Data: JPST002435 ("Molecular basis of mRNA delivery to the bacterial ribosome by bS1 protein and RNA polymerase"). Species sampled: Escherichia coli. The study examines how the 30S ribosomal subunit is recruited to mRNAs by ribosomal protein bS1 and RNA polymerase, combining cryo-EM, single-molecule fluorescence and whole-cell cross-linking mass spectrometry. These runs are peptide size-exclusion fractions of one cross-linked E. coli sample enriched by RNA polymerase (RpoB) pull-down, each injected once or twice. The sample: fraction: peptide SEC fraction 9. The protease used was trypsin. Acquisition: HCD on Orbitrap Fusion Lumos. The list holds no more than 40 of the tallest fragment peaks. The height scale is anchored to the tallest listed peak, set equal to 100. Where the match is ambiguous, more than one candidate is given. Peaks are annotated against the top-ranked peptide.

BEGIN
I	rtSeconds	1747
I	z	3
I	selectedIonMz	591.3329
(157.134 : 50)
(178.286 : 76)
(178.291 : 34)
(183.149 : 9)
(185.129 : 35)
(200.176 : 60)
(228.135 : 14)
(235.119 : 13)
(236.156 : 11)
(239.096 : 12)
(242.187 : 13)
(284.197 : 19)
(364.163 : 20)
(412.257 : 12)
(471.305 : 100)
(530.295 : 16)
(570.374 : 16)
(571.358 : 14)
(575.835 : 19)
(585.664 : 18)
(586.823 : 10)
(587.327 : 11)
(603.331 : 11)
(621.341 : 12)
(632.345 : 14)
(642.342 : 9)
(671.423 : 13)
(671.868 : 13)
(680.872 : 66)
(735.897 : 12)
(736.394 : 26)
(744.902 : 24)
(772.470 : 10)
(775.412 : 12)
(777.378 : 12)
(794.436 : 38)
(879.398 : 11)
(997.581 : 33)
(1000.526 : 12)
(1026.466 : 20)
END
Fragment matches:
157.134: a2+
185.129: b2+
228.135: int. VQ
235.119: int. PH
236.156: y4++
284.197: b3+
364.163: int. PHE
412.257: b4+
471.305: y4+
570.374: y5+
585.664: p-NH3+++
632.345: y12++
642.342: b13-H2O++
671.423: y6+
671.868: y13-H2O++
680.872: y13++
735.897: y14-H2O++
736.394: y14-NH3++
744.902: y14++
772.470: y7+
775.412: b7+
794.436: y15++
997.581: y10+
1000.526: b10+
Likeliest peptide: ALVQPHEPGATTVPARK (confident, 99%)
Mods: none
Chemical formula: C78H130N24O23
Calculated monoisotopic mass: 1770.9741 Da
Share of listed intensity explained: 63%
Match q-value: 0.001
Source protein: Beta sliding clamp (dnaN, P0A990)
Organism: Escherichia coli
Precursor neutral mass: 1770.977 Da
Termini: one end was not made by the enzyme
Order taken from the database: A1-L2, H6-E7, P8-A10, P14-K17